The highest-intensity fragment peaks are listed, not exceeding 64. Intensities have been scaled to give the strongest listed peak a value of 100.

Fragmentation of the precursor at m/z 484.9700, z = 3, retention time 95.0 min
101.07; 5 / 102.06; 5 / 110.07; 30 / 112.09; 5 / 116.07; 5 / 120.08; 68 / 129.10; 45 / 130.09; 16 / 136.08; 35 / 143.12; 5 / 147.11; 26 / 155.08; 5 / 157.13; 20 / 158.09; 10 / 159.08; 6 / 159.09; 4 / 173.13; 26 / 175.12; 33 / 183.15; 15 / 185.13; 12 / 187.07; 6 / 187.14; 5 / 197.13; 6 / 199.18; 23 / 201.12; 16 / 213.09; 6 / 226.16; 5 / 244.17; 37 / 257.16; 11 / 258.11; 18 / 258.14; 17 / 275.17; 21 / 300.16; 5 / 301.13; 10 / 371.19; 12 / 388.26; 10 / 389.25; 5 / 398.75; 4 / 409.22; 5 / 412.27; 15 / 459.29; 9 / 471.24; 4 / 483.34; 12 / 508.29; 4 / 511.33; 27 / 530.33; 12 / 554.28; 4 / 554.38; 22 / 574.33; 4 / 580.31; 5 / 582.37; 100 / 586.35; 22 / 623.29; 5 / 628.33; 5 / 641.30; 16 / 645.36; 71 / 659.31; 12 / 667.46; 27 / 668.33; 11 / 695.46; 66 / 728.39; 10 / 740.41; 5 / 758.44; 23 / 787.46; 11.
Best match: RLAAVALIN[+0.9840]AAIQK
Estimated confidence: 99%
Modified residues: deamidation on N9
Chemical formula: C65H117N19O18
Error: +4.0 ppm
From protein: Ras GTPase-activating-like protein IQGAP1 (IQGAP1, P46940)
Position in protein: 388-401
Order not shown by the fragments: R1-A4
Ion assignments: y1 at 147.11, y2 at 275.17, y3 at 388.26, y4 at 459.29, y5 at 530.33, y6 at 645.36, y7 at 758.44, b4 at 412.27, b5 at 511.33, b6 at 582.37, b7 at 695.46, y1-H2O at 129.10, y1-NH3 at 130.09, y2-H2O at 257.16, y2-NH3 at 258.14, y6-NH3 at 628.33, a5 at 483.34, a6 at 554.38, a7 at 667.46, int. N[+0.9840]AA at 258.11, int. IN[+0.9840]A at 300.16, int. IN[+0.9840]AA at 371.19, immonium Q at 101.07, immonium R-NH3 at 112.09

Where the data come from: Species of origin: Homo sapiens. Sample conditions: material: peripheral blood mononuclear cells; treatment: inflammatory stimulation plus dexamethasone; extract: cytoplasmic proteins. Enzyme: trypsin. The spectra were recorded with HCD fragmentation.